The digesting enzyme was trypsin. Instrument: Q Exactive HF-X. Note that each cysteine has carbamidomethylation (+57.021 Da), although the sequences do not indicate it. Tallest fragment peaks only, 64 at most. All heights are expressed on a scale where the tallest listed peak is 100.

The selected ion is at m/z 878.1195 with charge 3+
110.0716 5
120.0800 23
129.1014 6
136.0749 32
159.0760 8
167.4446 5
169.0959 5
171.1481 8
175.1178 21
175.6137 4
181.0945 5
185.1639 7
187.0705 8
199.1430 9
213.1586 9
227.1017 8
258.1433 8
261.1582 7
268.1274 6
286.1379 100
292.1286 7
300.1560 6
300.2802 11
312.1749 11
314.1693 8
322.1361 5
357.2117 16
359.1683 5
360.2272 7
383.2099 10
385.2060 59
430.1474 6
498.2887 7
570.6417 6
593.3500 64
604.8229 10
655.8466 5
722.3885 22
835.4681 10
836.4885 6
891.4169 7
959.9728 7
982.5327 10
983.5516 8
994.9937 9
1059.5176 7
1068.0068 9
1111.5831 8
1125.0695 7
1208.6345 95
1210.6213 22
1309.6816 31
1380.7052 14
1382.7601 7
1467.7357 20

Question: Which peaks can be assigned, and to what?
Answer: 175.1178 y1, 312.1749 y2, 383.2099 y3, 593.3500 y5, 722.3885 y6, 835.4681 y7, 982.5327 y8, 1111.5831 y9, 1208.6345 y10, 604.8229 y10++, 1309.6816 y11, 1380.7052 y12, 1467.7357 y13, 187.0705 b2, 286.1379 b3, 385.2060 b4, 498.2887 b5, 1059.5176 y19-NH3++, 268.1274 b3-H2O, 159.0760 a2, 258.1433 a3, 357.2117 a4, 171.1481 int(VV-CO), 185.1639 int(VI-CO), 199.1430 int(VV), 213.1586 int(VI), 227.1017 int(PE), 261.1582 int(IF), 292.1286 int(YQ), 314.1693 int(DVV), 322.1361 int(TGY), 360.2272 int(VIF), 110.0716 H immonium, 120.0800 F immonium, 136.0749 Y immonium

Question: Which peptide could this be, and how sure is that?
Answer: ADVVIFATGYQSATPEFLEPLAHR
Assignment confidence: secure, 99%